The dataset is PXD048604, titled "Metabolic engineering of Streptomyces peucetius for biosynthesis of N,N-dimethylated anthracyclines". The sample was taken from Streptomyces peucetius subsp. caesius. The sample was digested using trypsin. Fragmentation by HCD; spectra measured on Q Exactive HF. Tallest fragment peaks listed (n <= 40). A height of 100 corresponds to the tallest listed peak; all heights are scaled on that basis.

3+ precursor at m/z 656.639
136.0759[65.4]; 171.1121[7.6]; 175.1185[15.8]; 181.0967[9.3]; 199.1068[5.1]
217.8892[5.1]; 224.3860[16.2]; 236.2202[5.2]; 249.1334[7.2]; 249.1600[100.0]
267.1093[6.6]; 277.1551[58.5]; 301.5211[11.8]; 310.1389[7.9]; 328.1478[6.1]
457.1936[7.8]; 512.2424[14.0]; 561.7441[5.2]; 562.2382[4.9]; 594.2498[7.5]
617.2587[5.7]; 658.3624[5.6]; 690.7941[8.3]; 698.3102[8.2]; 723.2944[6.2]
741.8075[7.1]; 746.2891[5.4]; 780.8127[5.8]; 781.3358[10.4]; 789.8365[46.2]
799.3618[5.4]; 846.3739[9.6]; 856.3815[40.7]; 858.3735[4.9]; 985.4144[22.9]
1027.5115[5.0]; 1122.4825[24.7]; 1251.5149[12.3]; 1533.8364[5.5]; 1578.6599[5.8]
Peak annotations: 175.1185 = y1 | 512.2424 = y4 | 698.3102 = y6 | 799.3618 = y7 | 856.3815 = y8 | 985.4144 = y9 | 1122.4825 = y10 | 561.7441 = y10^2 | 1251.5149 = y11 | 690.7941 = y12^2 | 1578.6599 = y14 | 789.8365 = y14^2 | 846.3739 = y15^2 | 277.1551 = b2 | 781.3358 = y7-H2O | 617.2587 = y11-H2O^2 | 249.1600 = a2 | 171.1121 = int PT-CO | 181.0967 = int PT-H2O | 199.1068 = int PT | 267.1093 = int EH | 310.1389 = int PTE-H2O | 328.1478 = int PTE | 457.1936 = int PTEE | 594.2498 = int PTEEH | 723.2944 = int PTEEHE | 136.0759 = imm(Y)
ID: IYLPTEEHEGTGESYSR - likely; else LYLPTEEHEGTGESYSR - unlikely
Measured neutral mass: 1966.895 Da